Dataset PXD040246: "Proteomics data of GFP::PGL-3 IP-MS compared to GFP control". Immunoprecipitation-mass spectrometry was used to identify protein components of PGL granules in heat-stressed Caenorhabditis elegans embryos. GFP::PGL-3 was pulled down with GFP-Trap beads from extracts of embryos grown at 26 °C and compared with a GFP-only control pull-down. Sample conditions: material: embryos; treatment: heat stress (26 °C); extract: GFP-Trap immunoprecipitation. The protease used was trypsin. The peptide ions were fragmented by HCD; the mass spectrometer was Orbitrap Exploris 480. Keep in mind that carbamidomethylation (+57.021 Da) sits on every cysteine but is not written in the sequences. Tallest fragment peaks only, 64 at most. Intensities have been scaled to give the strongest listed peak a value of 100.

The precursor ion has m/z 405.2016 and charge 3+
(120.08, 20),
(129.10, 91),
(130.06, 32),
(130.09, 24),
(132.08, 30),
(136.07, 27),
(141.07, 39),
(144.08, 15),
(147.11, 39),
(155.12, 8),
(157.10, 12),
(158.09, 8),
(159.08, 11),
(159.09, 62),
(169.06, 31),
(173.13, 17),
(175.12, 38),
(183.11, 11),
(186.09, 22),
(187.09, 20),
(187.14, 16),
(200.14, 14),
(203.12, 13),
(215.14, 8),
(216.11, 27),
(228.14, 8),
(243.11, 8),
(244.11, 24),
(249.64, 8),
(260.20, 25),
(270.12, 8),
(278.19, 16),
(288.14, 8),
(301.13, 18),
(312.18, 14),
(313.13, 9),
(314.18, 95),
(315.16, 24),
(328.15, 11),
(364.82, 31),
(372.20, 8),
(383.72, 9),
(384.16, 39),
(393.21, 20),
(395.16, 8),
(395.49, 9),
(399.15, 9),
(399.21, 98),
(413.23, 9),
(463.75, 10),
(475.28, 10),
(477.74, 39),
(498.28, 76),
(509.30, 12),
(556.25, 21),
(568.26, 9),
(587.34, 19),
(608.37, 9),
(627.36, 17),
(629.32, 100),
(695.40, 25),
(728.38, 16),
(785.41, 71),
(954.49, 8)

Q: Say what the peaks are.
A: 175.12 -> y1 +R | 312.18 -> y2 +H | 399.21 -> y3 +S | 498.28 -> y4 +V | 249.64 -> y4^2 | 629.32 -> y5 +M | 315.16 -> y5^2 | 728.38 -> y6 +V | 785.41 -> y7 +G | 393.21 -> y7^2 | 186.09 -> b2 +AN | 243.11 -> b3 +G | 169.06 -> b2-17 | 158.09 -> a2 | 129.10 -> internal GV-28 | 157.10 -> internal GV | 216.11 -> internal GW-28 | 244.11 -> internal GW | 288.14 -> internal GVM | 301.13 -> internal GWG | 159.09 -> imm. W

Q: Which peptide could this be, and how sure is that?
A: ANGWGVMVSHR (prob. 99%)

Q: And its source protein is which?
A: Enolase (enol-1, Q27527), residues 363 to 373.

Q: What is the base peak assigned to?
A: You are looking at y5 at m/z 629.32, which corresponds to the last 5 residues (MVSHR), charge 1+.

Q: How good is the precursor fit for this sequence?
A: From the calculated m/z, 405.2013, an error of +0.6 ppm follows.